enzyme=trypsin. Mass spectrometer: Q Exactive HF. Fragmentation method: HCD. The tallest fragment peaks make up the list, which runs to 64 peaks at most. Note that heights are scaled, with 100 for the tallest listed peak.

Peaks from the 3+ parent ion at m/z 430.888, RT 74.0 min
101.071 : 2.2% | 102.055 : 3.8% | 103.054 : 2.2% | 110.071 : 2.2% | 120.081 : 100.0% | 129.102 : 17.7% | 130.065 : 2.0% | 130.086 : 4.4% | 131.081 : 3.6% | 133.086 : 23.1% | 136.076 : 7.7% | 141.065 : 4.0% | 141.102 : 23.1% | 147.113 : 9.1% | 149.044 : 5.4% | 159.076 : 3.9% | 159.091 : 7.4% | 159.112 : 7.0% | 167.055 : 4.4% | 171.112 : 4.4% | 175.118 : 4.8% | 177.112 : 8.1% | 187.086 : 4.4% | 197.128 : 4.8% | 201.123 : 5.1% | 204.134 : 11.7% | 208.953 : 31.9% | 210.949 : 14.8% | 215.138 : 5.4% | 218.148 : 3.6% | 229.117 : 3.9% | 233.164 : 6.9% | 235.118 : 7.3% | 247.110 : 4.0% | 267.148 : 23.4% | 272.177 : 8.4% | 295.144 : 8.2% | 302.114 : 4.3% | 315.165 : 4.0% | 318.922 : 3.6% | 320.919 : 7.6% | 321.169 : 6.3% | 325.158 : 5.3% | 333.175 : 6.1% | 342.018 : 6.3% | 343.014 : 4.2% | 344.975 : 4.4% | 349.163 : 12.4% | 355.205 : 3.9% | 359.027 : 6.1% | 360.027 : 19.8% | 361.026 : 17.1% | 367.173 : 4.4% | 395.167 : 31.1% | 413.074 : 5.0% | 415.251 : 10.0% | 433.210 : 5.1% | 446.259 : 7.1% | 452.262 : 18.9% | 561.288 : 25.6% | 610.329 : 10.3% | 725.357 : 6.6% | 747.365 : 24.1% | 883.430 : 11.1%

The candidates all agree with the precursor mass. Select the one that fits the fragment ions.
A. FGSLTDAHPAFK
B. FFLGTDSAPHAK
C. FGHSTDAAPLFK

B, peptide FFLGTDSAPHAK. Matched b and y ions stand at 1 for A, 8 for B and 2 for C.

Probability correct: 99%
Identified fragments:
* 147.113 = y1
* 218.148 = y2
* 355.205 = y3
* 452.262 = y4
* 610.329 = y6
* 725.357 = y7
* 883.430 = y9
* 295.144 = b2
* 129.102 = y1-H2O
* 130.086 = y1-NH3
* 201.123 = y2-NH3
* 433.210 = y9-H2O(2+)
* 267.148 = a2
* 110.071 = imm(H)
* 120.081 = imm(F)